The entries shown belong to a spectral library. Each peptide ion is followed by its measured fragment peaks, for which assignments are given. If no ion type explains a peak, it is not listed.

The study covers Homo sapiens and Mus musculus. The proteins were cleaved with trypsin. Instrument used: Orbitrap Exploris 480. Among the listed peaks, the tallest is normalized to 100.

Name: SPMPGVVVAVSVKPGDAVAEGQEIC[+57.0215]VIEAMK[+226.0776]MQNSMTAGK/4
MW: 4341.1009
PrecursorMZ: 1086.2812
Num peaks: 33
129.102 65 y1-H2O
133.043 27 Imm-C(cam)
147.113 30 y1
157.097 32 a2
185.092 33 b2
204.134 100 y2
243.133 21 int(EI)
260.106 24 int(C[+57.0215]V)
275.171 68 y3
353.218 28 int(PGVV)
373.191 21 int(IC[+57.0215]V)
376.219 61 y4
507.259 26 y5
523.323 24 int(PGVVVA)
557.258 23 int(AMK[+226.0776])
569.273 30 b6
594.291 36 y6
668.347 25 b7
708.334 58 y7
767.411 30 b8
819.368 23 y8-NH3
836.390 57 y8
845.959 25 b18++
937.514 39 b10
946.002 27 b20++
967.432 92 y9
1103.065 30 b23++
1105.603 20 b12-H2O
1321.613 45 y10
1452.644 29 y11
1453.642 33 y11 13C
1523.677 30 y12
1652.722 27 y13
ID confidence: highly likely, 90%

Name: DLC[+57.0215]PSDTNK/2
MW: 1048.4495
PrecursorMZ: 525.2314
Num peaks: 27
129.102 49 y1-H2O
130.086 11 y1-NH3
133.043 92 Imm-C(cam)
147.112 19 y1
201.123 100 a2
217.082 7 int(DT)
229.118 26 b2
244.129 5 y2-NH3
261.155 11 y2
300.118 10 int(PSD)
331.162 6 y6++
345.174 9 y3-NH3
362.203 18 y3
389.149 8 b3
401.168 8 int(PSDT)
402.173 8 y7-H2O++
411.178 5 y7++
460.149 3 int(C[+57.0215]PSD)
477.228 10 y4
515.209 5 int(PSDTN)
564.262 19 y5
643.303 6 y6-H2O
644.292 6 y6-NH3
661.314 72 y6
803.335 5 y7-H2O
804.324 4 y7-NH3
821.344 18 y7
ID confidence: almost certain, 99%

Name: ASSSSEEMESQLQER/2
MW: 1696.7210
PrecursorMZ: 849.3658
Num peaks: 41
131.081 15 a2
147.076 9 int(SS-CO)
157.061 19 int(SS-H2O)
159.076 27 b2
175.071 13 int(SS)
175.119 41 y1
189.087 7 int(SE-CO)
199.071 11 int(SE-H2O)
217.082 14 int(SE)
228.098 34 b3-H2O
259.092 9 int(EE)
261.090 7 int(EM)
304.162 24 y2
315.130 16 b4-H2O
328.114 9 int(SEE-H2O)
346.124 15 int(SEE)
402.161 8 b5-H2O
415.193 8 y3-NH3
432.220 39 y3
433.158 7 int(SSEE)
477.168 4 int(SEEM)
531.206 5 b6-H2O
545.305 37 y4
656.339 6 y5-NH3
660.246 5 b7-H2O
673.363 26 y5
678.256 6 b7
743.371 5 y6-NH3
760.395 92 y6
871.425 10 y7-H2O
889.436 100 y7
1002.465 6 y8-H2O
1020.477 100 y8
1131.510 16 y9-H2O
1149.520 94 y9
1260.554 9 y10-H2O
1278.564 44 y10
1347.583 6 y11-H2O
1365.596 48 y11
1452.626 17 y12
1539.660 8 y13
ID confidence: almost certain, 99%

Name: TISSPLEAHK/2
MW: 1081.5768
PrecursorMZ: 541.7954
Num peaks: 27
129.102 9 y1-H2O
130.086 2 y1-NH3
147.113 4 y1
187.144 100 a2
201.123 2 int(IS)
209.103 4 int(AH)
211.144 2 int(PL)
215.139 15 b2
266.161 5 y2-H2O
284.173 11 y2
302.171 1 b3
338.146 1 int(EAH)
338.692 1 y6-H2O++
340.186 3 int(PLE)
347.698 4 y6++
355.209 8 y3
391.212 2 y7++
411.223 3 int(PLEA)
466.240 1 y4-H2O
484.251 4 y4
548.282 3 int(PLEAH)
597.335 2 y5
676.381 1 y6-H2O
694.393 14 y6
781.420 5 y7
850.440 4 y8-H2O
868.450 30 y8
ID confidence: almost certain, 99%